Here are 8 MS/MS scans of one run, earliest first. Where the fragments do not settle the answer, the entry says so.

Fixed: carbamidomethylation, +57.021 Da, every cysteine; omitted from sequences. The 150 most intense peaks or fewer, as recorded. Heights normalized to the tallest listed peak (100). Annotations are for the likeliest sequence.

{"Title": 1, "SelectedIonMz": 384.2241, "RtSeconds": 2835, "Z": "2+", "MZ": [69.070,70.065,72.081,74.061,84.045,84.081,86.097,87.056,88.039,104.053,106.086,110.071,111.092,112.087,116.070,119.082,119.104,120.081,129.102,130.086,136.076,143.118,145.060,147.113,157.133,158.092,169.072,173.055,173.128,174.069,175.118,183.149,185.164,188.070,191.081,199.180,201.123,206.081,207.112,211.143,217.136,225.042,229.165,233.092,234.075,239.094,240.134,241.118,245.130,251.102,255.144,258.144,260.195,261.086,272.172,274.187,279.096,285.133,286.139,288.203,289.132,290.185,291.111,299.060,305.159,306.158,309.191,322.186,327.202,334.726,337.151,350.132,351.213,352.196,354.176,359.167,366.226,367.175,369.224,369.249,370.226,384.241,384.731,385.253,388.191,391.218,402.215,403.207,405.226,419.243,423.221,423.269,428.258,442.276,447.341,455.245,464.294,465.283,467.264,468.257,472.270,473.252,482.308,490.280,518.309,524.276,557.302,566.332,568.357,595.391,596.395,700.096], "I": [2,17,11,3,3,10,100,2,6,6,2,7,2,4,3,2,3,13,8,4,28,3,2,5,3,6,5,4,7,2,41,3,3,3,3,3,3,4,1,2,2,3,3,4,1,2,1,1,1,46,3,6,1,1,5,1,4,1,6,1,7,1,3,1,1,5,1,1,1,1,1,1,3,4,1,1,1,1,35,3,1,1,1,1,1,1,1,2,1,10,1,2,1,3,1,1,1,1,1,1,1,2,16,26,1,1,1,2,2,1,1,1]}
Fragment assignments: 175.118 -> y1 +R | 272.172 -> y2 +P | 369.224 -> y3 +P | 482.308 -> y4 +L | 595.391 -> y5 +L | 173.055 -> b2 +DG | 286.139 -> b3 +L | 158.092 -> y1-NH3 | 255.144 -> y2-NH3 | 351.213 -> y3-H2O | 352.196 -> y3-NH3 | 464.294 -> y4-H2O | 465.283 -> y4-NH3 | 88.039 -> a1 | 145.060 -> a2 | 258.144 -> a3 | 183.149 -> int(LP-CO) | 211.143 -> int(LP) | 70.065 -> imm P | 86.097 -> imm L/I | 112.087 -> imm R-NH3 | 370.226 -> y3 M+1 | 596.395 -> y5 M+1
Proposed peptide: DGLLPPR
Probability: 95%
Not ruled out: n/a
Calculated mass: 766.4337 Da | Precursor error: -0.1 ppm | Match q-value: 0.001 | Organism: Schistosoma mansoni | Observed mass: 766.434 Da | Order not fixed by the main ion series: D1-G2

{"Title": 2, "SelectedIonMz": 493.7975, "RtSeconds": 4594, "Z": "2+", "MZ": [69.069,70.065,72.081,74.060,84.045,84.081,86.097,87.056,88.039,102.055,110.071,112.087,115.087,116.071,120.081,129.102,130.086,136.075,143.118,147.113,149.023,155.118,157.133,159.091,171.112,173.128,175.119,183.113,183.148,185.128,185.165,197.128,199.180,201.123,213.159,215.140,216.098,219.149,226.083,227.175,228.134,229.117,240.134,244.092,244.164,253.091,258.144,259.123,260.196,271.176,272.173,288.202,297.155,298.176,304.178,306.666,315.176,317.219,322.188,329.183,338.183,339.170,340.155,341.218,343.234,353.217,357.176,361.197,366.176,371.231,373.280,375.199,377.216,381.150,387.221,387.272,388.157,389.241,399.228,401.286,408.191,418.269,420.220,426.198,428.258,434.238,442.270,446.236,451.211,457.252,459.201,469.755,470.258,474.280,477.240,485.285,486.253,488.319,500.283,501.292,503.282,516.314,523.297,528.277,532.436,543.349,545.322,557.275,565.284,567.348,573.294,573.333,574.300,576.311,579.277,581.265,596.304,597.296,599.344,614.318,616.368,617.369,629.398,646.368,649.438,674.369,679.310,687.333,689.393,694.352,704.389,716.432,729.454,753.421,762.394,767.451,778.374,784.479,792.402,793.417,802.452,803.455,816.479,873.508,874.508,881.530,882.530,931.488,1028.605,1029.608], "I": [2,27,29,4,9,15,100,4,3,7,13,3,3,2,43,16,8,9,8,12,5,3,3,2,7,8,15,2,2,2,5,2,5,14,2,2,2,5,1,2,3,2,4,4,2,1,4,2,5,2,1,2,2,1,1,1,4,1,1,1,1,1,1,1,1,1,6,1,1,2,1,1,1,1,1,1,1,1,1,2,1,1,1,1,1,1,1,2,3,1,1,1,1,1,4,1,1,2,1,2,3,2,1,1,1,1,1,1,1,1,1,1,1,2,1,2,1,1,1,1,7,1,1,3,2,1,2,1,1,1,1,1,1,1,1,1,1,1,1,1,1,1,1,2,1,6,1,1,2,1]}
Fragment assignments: 147.113 -> y1 +K | 260.196 -> y2 +I | 389.241 -> y3 +E | 503.282 -> y4 +N | 616.368 -> y5 +I | 729.454 -> y6 +I | 816.479 -> y7 +S | 873.508 -> y8 +G | 171.112 -> b2 +LG | 258.144 -> b3 +S | 371.231 -> b4 +I | 129.102 -> y1-H2O | 130.086 -> y1-NH3 | 486.253 -> y4-NH3 | 599.344 -> y5-NH3 | 240.134 -> b3-H2O | 353.217 -> b4-H2O | 143.118 -> a2 | 343.234 -> a4 | 485.285 -> prec-NH3++ | 341.218 -> int(IIN) | 357.176 -> int(INE) | 470.258 -> int(IINE) | 84.045 -> imm E-H2O | 84.081 -> imm K-NH3 | 86.097 -> imm L/I | 87.056 -> imm N | 102.055 -> imm E | 617.369 -> y5 M+1 | 874.508 -> y8 M+1
Proposed peptide: LGSIINEIK
Probability: 99%
Not ruled out: n/a
Calculated mass: 985.5808 Da | Precursor error: -0.4 ppm | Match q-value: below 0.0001 | Organism: Schistosoma mansoni | Observed mass: 985.580 Da | Order not fixed by the main ion series: none

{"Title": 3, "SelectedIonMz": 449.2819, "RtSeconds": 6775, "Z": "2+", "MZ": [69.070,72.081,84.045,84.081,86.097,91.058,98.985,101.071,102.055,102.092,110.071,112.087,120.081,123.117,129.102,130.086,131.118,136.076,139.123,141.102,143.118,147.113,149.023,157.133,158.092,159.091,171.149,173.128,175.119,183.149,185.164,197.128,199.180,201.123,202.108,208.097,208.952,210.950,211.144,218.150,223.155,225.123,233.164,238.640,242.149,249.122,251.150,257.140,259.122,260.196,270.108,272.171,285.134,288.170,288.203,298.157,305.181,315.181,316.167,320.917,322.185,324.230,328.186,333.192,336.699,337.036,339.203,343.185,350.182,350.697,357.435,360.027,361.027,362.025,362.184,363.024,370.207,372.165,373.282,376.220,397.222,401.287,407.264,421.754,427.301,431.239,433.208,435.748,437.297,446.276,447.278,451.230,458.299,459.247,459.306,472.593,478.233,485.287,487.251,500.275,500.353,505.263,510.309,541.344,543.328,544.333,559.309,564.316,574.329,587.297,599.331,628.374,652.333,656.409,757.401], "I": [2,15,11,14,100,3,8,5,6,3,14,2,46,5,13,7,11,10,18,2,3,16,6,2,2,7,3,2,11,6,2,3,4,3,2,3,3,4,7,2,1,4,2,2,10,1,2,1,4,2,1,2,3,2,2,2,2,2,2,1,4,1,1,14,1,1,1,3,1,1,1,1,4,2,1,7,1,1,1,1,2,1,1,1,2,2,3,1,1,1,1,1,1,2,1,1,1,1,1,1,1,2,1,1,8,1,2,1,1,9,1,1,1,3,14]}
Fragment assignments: 147.113 -> y1 +K | 333.192 -> y2 +W | 446.276 -> y3 +I | 543.328 -> y4 +P | 272.171 -> y4++ | 656.409 -> y5 +L | 242.149 -> b2 +LQ | 129.102 -> y1-H2O | 130.086 -> y1-NH3 | 315.181 -> y2-H2O | 316.167 -> y2-NH3 | 225.123 -> b2-NH3 | 324.230 -> int(LPI) | 339.203 -> int(QLP) | 397.222 -> int(PIW) | 510.309 -> int(LPIW) | 84.045 -> imm Q-NH3 | 84.081 -> imm K-NH3 | 86.097 -> imm L/I | 101.071 -> imm Q | 159.091 -> imm W | 447.278 -> y3 M+1 | 544.333 -> y4 M+1
Proposed peptide: LQLPIWK
Probability: 90%
Not ruled out: n/a
Calculated mass: 896.5484 Da | Precursor error: +1.0 ppm | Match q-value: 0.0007 | Organism: Schistosoma mansoni | Observed mass: 896.549 Da | Order not fixed by the main ion series: L1-Q2
Likely also present: HLAHQLGLEFFEASAK, charge 4, m/z 450.24; its peaks: 218.150 -> y2 | 251.150 -> b2 | 305.181 -> y3 | 322.185 -> b3 | 376.220 -> y4 | 459.247 -> b4 | 505.263 -> y5 | 652.333 -> y6

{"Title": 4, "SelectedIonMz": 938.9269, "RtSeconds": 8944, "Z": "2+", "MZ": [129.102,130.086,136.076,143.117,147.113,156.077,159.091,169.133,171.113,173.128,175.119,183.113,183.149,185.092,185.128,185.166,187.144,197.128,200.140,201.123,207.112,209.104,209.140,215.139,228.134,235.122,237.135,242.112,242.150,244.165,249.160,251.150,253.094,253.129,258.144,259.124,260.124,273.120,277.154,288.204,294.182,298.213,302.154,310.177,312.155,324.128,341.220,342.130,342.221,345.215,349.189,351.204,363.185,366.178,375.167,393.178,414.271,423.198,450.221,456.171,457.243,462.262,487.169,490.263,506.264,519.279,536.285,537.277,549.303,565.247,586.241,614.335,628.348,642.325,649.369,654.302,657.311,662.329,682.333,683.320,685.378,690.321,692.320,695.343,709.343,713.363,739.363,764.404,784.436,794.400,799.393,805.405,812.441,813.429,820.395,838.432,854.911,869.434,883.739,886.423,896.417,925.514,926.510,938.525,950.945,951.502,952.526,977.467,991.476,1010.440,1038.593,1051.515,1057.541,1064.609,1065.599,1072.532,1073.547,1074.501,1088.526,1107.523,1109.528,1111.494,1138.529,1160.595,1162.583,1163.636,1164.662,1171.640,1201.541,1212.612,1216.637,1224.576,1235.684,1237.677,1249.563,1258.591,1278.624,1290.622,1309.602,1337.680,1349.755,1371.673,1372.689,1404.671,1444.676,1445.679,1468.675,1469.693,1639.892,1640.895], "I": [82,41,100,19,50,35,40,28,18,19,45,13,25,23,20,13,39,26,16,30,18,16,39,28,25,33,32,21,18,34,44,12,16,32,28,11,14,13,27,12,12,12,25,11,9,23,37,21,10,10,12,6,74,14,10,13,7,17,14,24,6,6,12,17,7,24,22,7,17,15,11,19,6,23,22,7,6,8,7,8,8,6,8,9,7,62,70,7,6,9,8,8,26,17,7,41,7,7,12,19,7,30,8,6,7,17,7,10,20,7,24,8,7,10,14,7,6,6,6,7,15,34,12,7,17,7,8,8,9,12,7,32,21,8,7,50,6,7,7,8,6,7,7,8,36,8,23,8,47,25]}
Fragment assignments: 175.119 -> y1 +R | 363.185 -> y3 +MG | 662.329 -> y6 +ALD | 799.393 -> y7 +H | 886.423 -> y8 +S | 1072.532 -> y10 +SV | 1258.591 -> y12 +GE | 1444.676 -> y13 +W | 171.113 -> b2 +GI | 302.154 -> b3 +M | 143.117 -> a2 | 159.091 -> imm W | 1445.679 -> y13 M+1
Proposed peptide: GIMMWGESVSHALDMGR
Probability: 90%
Not ruled out: n/a
Calculated mass: 1875.8430 Da | Precursor error: -2.0 ppm | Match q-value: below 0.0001 | Organism: Schistosoma mansoni | Observed mass: 1875.839 Da | Order not fixed by the main ion series: G1-I2, G6-E7, S8-V9, A12-D14, M15-G16

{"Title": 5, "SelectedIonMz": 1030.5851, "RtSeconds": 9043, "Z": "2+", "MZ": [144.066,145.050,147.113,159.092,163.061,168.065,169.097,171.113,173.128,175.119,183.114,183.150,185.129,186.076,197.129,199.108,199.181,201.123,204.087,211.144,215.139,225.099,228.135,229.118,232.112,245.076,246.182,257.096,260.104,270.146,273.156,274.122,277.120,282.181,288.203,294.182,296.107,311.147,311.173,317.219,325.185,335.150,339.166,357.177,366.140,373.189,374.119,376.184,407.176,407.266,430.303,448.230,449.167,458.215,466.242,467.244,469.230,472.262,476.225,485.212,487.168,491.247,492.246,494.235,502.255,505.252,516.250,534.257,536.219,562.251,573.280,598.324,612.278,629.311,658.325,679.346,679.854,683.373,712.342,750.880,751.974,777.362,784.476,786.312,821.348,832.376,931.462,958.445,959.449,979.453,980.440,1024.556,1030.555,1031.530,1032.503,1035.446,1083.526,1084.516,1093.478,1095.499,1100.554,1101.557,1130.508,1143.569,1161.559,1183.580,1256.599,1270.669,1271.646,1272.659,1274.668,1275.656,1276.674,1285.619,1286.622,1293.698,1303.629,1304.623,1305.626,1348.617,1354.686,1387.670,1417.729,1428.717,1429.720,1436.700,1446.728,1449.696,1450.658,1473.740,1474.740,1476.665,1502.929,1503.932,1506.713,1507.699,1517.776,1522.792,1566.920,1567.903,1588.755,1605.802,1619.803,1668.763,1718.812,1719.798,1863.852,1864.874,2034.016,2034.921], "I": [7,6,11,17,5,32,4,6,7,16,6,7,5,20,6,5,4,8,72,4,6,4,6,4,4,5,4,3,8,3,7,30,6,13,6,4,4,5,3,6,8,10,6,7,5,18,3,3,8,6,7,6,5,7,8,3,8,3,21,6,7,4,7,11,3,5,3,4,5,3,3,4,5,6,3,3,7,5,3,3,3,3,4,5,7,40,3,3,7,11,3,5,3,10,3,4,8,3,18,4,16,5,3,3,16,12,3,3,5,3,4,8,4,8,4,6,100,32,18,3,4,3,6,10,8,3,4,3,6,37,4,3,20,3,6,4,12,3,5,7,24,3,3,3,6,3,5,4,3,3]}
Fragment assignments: 147.113 -> y1 +K | 246.182 -> y2 +V | 317.219 -> y3 +A | 430.303 -> y4 +L | 1566.920 -> y15 | 199.108 -> b2 +TP | 270.146 -> b3 +A | 357.177 -> b4 +S | 494.235 -> b5 +H | 1161.559 -> b11 | 1274.668 -> b12 +I | 1446.728 -> b14 +TA | 1517.776 -> b15 +A | 1502.929 -> y15-CH4SO | 339.166 -> b4-H2O | 476.225 -> b5-H2O | 573.280 -> b6-H2O | 1143.569 -> b11-H2O | 629.311 -> b12-NH3++ | 679.346 -> b13-H2O++ | 1428.717 -> b14-H2O | 750.880 -> b15-NH3++ | 171.113 -> a2 | 466.242 -> a5 | 467.244 -> a5 M+1 | 1429.720 -> b14-H2O M+1 | 1503.932 -> y15-CH4SO M+1
Proposed peptide: TPASHPPVINM[Oxidation]ITAAILAVK
Probability: 90%
Not ruled out: n/a
Calculated mass: 2059.1500 Da | Precursor error: +2.7 ppm | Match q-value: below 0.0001 | Organism: Schistosoma mansoni | Observed mass: 2059.156 Da | Order not fixed by the main ion series: T1-P2, P6-M11, T13-A14

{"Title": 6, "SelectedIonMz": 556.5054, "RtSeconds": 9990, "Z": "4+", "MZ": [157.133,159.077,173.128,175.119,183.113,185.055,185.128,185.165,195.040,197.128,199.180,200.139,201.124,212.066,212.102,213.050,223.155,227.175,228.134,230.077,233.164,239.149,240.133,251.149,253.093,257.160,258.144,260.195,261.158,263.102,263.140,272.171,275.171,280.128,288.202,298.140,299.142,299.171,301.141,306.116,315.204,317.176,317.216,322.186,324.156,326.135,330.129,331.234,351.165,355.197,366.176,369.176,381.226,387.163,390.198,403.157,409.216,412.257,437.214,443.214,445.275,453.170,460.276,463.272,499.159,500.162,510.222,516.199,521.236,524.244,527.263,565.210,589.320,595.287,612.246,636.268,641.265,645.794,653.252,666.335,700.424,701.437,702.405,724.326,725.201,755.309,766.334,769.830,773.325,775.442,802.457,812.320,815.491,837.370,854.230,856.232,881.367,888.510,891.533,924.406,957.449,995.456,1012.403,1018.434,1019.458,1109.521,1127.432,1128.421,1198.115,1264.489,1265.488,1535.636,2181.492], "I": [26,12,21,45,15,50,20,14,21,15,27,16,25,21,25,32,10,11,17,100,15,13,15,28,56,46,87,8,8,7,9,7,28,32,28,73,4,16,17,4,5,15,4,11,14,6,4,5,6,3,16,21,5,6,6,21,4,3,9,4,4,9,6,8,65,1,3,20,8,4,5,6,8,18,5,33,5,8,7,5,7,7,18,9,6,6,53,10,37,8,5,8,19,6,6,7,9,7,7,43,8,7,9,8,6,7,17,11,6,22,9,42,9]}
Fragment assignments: 275.171 -> y2 +QK | 390.198 -> y3 +D | 521.236 -> y4 +M | 636.268 -> y5 +D | 773.325 -> y6 +H | 387.163 -> y6++ | 957.449 -> y8 +AL | 769.830 -> y13++ | 230.077 -> b2 +DN | 257.160 -> y2-H2O | 258.144 -> y2-NH3 | 755.309 -> y6-H2O | 212.066 -> b2-H2O | 213.050 -> b2-NH3 | 326.135 -> b3-NH3 | 299.171 -> int(NLA) | 322.186 -> int(ALH) | 330.129 -> int(AEE) | 366.176 -> int(LHD) | 409.216 -> int(SALH) | 437.214 -> int(ALHD) | 443.214 -> int(EEAL) | 453.170 -> int(HDAE) | 499.159 -> int(HDMD) | 500.162 -> int(HDMD) M+1
Proposed peptide: DNLASALHDAEEALHDMDQK
Probability: 90%
Not ruled out: n/a
Calculated mass: 2221.9910 Da | Precursor error: +0.7 ppm | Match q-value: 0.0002 | Observed mass: 2221.992 Da | Order not fixed by the main ion series: D1-N2, L3-L7, H8-E12, A13-L14, Q19-K20

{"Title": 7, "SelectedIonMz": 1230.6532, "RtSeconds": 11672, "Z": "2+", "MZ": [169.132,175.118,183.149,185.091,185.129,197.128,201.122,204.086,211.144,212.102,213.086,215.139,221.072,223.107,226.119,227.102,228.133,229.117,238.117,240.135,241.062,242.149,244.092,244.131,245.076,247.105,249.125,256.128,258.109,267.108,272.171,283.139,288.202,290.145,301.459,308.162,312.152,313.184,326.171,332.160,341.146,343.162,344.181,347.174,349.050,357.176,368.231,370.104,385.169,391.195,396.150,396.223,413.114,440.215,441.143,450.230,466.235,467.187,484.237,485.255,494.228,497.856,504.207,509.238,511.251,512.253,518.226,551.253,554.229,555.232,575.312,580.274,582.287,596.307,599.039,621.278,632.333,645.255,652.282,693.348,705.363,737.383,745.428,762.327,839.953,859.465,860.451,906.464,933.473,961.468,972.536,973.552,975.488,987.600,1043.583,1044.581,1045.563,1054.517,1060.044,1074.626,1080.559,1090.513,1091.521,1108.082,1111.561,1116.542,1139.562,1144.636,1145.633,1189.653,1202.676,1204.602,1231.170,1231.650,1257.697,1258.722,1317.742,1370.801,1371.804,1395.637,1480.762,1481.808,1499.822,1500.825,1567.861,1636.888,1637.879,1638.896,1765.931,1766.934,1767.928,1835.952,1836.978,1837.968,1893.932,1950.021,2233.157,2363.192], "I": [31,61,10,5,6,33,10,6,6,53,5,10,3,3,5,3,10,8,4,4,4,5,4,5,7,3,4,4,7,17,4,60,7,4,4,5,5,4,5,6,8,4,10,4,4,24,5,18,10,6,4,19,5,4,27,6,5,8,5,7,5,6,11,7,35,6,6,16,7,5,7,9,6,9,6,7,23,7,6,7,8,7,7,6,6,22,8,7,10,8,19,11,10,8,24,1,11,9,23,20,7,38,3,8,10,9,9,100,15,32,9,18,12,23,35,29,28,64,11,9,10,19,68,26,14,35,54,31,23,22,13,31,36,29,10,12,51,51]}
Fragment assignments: 175.118 -> y1 +R | 290.145 -> y2 +D | 391.195 -> y3 +T | 575.312 -> y5 +AI | 632.333 -> y6 +G | 745.428 -> y7 +L | 859.465 -> y8 +N | 972.536 -> y9 +L | 1043.583 -> y10 +A | 1144.636 -> y11 +T | 1257.697 -> y12 +I | 1370.801 -> y13 +L | 1499.822 -> y14 +E | 1636.888 -> y15 +H | 1765.931 -> y16 +E | 1836.978 -> y17 +A | 229.117 -> b2 +DL | 326.171 -> b3 +P | 440.215 -> b4 +N | 511.251 -> b5 +A | 961.468 -> b9 | 1090.513 -> b10 +E | 1481.808 -> y14-H2O | 1108.082 -> y21-NH3++ | 308.162 -> b3-H2O | 494.228 -> b5-NH3 | 906.464 -> b17-NH3++ | 201.122 -> a2 | 933.473 -> a9 | 242.149 -> int(LGA) | 283.139 -> int(PNA) | 396.150 -> int(EHE) | 396.223 -> int(LPNA) | 467.187 -> int(AEHE) | 509.238 -> int(EHEL) | 512.253 -> b5 M+1 | 1044.581 -> y10 M+1 | 1091.521 -> b10 M+1 | 1145.633 -> y11 M+1 | 1371.804 -> y13 M+1 | 1500.825 -> y14 M+1 | 1637.879 -> y15 M+1 | 1638.896 -> y15 M+2 | 1766.934 -> y16 M+1 | 1767.928 -> y16 M+2 | 1837.968 -> y17 M+1
Proposed peptide: DLPNALAEHELITALNLGAITDR
Probability: 99%
Not ruled out: n/a
Calculated mass: 2459.3020 Da | Precursor error: -4.1 ppm | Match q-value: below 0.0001 | Organism: Schistosoma mansoni | Observed mass: 2459.292 Da | Order not fixed by the main ion series: D1-L2, A19-I20

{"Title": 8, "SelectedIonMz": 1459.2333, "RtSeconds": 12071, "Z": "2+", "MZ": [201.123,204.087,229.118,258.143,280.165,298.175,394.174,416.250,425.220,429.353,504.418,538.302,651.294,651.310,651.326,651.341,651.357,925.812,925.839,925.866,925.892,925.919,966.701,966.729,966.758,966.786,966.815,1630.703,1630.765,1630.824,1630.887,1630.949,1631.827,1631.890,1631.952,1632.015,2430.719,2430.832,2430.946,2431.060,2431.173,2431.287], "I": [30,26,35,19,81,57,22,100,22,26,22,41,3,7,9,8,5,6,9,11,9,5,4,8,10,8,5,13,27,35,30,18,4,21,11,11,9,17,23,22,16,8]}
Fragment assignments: 416.250 -> y4 | 1630.887 -> y16 | 229.118 -> b2 +EV | 2431.173 -> b22 | 201.123 -> a2 | 280.165 -> int(PVT-H2O) | 298.175 -> int(PVT) | 425.220 -> int(PPMV) | 538.302 -> int(PPMVI) | 1631.890 -> y16 M+1
Proposed peptide: EVVEPVTIMECPPMVIVGMVGYAPTAK
Probability: 60%
Not ruled out: n/a
Observed mass: 2916.452 Da

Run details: In terms of species, the sample is from Schistosoma mansoni. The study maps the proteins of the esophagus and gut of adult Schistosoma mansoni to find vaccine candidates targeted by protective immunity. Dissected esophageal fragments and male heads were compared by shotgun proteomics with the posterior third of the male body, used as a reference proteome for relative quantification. Adult worms perfused from mice at 45 days, fixed in RNAlater, microdissected; sonicated, RapiGest denaturation, reduction/alkylation, trypsin digestion; nano-LC-MS/MS DDA on Q Exactive HF, Orbitrap Fusion (CID/HCD) or Q Exactive (geLC). Sample details: material: male posterior third (back end); time: adult, 45 days after mouse infection; sex: male. Cleavage enzyme: trypsin.